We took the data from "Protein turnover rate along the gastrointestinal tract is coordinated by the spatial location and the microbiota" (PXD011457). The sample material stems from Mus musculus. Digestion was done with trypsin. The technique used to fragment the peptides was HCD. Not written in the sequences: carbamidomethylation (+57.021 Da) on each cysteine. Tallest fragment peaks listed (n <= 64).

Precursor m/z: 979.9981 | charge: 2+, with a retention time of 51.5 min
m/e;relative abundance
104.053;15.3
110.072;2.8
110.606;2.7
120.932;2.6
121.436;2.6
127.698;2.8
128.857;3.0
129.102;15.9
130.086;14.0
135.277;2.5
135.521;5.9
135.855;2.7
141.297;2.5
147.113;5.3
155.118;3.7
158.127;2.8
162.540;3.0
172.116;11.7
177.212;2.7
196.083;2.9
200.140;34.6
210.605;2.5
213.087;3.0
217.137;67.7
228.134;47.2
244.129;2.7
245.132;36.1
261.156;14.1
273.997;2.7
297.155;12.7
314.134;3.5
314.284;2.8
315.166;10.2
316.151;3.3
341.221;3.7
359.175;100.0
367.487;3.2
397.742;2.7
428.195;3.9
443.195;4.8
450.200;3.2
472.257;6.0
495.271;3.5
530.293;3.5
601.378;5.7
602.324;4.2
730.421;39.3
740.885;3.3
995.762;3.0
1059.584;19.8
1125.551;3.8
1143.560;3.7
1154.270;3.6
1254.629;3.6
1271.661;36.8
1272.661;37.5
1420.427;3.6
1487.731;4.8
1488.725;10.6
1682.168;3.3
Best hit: MINLSEPDTIDERAINK
Chance of being right: 0.99
Lower-ranked matches: nothing close
Chemical formula: C82H139N23O30S | Calculated mass: 1957.9779 Da | Error: +1.9 ppm | Matched intensity: 81% | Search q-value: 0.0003 | Protein: Plastin-1 (Pls1, Q3V0K9) | Residues: 168-184 | Residues the ladder does not order: M1-I2, S5-E6, P7-D8, T9-D11, R13-I15
Marked peaks: 104.05 imm M, 129.10 y1-H2O, 130.09 y1-NH3, 147.11 y1, 200.14 int(IN-CO), 213.09 int(PD), 217.14 a2, 228.13 int(IN), 244.13 y2-NH3, 245.13 b2, 261.16 y2, 297.16 int(NLS-H2O), 314.13 int(SEP), 315.17 int(NLS), 341.22 int(INL), 359.18 b3, 472.26 b4, 530.29 y9^2, 601.38 y5, 730.42 y6, 1059.58 y9, 1254.63 y11-NH3, 1271.66 y11, 1272.66 y11 isotope, 1487.73 y13